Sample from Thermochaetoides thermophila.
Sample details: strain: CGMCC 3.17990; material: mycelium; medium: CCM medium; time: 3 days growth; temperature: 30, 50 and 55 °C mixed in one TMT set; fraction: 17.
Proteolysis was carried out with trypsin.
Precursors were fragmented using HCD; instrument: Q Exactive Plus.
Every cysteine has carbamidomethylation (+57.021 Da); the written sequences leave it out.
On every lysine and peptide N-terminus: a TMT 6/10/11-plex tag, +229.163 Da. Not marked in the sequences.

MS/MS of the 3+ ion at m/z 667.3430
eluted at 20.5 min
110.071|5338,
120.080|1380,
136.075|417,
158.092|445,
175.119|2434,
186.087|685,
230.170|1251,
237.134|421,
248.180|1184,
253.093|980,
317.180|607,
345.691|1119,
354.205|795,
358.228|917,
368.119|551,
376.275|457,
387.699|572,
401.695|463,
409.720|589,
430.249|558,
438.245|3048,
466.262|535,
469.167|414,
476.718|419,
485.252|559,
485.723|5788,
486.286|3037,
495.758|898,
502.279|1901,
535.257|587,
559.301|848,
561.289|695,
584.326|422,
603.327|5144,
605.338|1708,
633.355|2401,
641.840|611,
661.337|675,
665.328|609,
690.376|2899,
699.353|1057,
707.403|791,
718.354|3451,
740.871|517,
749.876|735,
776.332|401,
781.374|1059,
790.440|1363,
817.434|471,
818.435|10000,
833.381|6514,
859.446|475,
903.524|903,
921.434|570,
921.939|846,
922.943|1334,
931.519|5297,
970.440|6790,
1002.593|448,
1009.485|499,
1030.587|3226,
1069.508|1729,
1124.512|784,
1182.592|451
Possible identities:
1. QQFGQLVHDDTPMVR - 0.99
Elemental formula: C84[13C]4H139N24[15N]O26S
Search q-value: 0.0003
Source protein: Phosphatase PP2A regulatory subunit A/Splicing factor 3B subunit 1-like HEAT repeat domain-containing protein (CTHT_0026380, G0S6I9)
Protein's organism: Chaetomium thermophilum
Precursor neutral mass: 1999.007 Da
Fragment matches: imm(H) (110.071), imm(F) (120.080), y1-17 (158.092), y1 (175.119), int. GQ (186.087), cleaved tag (230.170), int. VH (237.134), int. HD (253.093), b1 (358.228), int. HDD (368.119), int. HDDT (469.167), y8-18(2+) (476.718), y4-17 (485.252), y8(2+) (485.723), b2 (486.286), y4 (502.279), y9(2+) (535.257), b8(2+) (584.326), y5 (603.327), b3 (633.355), b9(2+) (641.840), p-18(3+) (661.337), b4 (690.376), b10(2+) (699.353), y6 (718.354), b11-18(2+) (740.871), b11(2+) (749.876), a5 (790.440), b5 (818.435), y7 (833.381), a6 (903.524), b6 (931.519), y8 (970.440), a7 (1002.593), b7 (1030.587), y9 (1069.508), y10 (1182.592)